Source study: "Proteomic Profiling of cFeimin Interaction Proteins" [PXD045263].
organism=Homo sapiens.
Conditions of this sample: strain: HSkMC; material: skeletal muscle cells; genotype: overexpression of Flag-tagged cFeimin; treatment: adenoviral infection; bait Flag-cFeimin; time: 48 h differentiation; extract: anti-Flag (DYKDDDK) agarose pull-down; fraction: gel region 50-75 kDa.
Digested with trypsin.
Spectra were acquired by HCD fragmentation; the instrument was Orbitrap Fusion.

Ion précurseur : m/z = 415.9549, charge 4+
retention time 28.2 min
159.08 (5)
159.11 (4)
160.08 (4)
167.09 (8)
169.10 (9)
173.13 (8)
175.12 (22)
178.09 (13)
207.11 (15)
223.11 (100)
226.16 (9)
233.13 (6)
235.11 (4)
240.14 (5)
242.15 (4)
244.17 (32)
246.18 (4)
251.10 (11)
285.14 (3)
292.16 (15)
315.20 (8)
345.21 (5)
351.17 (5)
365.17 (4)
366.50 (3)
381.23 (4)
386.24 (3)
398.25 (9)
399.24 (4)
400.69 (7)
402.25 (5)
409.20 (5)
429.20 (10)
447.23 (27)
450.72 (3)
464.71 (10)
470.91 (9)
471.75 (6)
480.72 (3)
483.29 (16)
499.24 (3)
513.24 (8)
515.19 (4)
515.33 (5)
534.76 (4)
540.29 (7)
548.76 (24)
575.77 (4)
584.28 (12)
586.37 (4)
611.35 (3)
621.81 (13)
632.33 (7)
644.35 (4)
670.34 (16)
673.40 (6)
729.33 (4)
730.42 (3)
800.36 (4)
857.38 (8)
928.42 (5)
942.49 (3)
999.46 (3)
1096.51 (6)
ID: SYAPYHHH[Carbamidomethyl]QPAAPK
Chance of being right: 0.40
Could also be: SYAPYHH[Carbamidomethyl]HQPAAPK (0.35)
The doubt is over which residue is modified.
Observed mass: 1659.790 Da
Ion assignments, taking the likeliest candidate:
169.10	int(AP)
207.11	int(YA-28)
223.11	a2
226.16	y2-18
235.11	int(YA)
240.14	int(PAA)
242.15	y5^2
244.17	y2
251.10	b2
315.20	y3
386.24	y4
447.23	y11^3
470.91	y12^3
471.75	y8^2
483.29	y5
611.35	y6
621.81	y10^2
670.34	y11^2
729.33	int(PYHHH[Carbamidomethyl])
857.38	int(PYHHH[Carbamidomethyl]Q)
942.49	y8